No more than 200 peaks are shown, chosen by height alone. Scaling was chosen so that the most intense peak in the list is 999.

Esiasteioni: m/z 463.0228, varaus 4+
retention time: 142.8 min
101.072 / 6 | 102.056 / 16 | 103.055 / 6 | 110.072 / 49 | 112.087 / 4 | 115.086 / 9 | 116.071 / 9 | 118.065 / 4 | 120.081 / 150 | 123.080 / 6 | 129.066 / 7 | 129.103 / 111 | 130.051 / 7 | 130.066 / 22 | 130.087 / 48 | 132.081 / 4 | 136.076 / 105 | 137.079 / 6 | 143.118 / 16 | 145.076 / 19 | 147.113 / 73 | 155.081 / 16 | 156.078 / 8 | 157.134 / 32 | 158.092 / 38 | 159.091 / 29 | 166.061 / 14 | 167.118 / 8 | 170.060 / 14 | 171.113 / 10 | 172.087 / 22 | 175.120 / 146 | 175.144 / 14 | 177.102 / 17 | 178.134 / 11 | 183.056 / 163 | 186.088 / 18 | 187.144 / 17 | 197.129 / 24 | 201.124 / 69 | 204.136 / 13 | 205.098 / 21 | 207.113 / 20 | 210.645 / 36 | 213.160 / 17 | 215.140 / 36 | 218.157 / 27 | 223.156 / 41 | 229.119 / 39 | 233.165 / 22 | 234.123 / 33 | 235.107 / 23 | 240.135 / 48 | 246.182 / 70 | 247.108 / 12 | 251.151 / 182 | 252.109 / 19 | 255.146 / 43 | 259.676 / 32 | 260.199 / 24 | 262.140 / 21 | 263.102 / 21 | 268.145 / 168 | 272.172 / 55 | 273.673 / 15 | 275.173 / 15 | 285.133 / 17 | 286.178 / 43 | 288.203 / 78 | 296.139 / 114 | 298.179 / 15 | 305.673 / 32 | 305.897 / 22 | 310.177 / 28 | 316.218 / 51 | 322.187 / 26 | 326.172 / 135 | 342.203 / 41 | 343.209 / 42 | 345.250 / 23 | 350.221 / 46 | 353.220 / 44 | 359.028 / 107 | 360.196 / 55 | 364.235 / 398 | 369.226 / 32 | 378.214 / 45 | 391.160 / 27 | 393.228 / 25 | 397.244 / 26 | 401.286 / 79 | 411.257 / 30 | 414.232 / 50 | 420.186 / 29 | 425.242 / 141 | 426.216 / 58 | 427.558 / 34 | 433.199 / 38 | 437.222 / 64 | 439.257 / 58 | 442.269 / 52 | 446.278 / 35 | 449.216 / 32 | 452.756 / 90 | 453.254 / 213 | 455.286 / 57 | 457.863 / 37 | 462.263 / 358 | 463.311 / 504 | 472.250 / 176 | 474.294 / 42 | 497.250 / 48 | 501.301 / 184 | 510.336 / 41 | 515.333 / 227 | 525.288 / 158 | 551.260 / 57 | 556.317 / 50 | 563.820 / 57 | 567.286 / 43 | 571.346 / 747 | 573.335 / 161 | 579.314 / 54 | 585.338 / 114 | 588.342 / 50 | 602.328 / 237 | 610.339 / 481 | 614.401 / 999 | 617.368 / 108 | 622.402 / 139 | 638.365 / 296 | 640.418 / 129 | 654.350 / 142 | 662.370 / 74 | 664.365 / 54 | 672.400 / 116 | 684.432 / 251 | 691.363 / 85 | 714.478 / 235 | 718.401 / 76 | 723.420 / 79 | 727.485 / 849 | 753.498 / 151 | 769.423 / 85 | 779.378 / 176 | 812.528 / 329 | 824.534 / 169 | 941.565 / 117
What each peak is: y1 at 147.11, y2 at 246.18, y3 at 345.25, y4 at 474.29, y5 at 571.35, y5^2+ at 286.18, y6 at 684.43, y7 at 812.53, y8 at 941.57, b2 at 251.15, b3 at 364.24, b5 at 610.34, b5^2+ at 305.67, b6 at 723.42, y1-H2O at 129.10, y1-NH3 at 130.09, a2 at 223.16, internal PEV at 326.17, internal HLV at 350.22, internal LVM[Oxidation] at 360.20, internal PEVV at 425.24, internal LPEV at 439.26, internal AEKL at 442.27, E immonium at 102.06, H immonium at 110.07
Suggested sequence: LHLVM[Oxidation]INAEKLPEVVK
Probability correct: 0.99
Not ruled out: none close
Modifications: oxidation on M5; Monoisotopic mass: 1848.0543 Da; Error: +4.2 ppm; Matched intensity: 27%; Bonds covered: 12 of 15; Species: Toxoplasma gondii; Residues whose order the peaks leave open: L1-H2, V4-M5, N7-A8

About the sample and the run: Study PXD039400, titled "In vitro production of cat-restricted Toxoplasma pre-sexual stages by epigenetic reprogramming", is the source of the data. Species listed for the study: Homo sapiens and Toxoplasma gondii RH. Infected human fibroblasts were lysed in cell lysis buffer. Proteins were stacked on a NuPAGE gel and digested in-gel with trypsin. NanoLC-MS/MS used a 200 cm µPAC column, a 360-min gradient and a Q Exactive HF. Sample conditions: strain: RH AP2XII-1 mAID / AP2XI-2 mAID; material: infected human foreskin fibroblast cells; genotype: AP2XII-1 and AP2XI-2 conditional double knockdown (auxin-inducible degron); treatment: indole-3-acetic acid (AP2 depletion); time: 48 h; medium: DMEM with 10% fetal bovine serum. Enzyme: trypsin. Mass spectrometer: Q Exactive HF.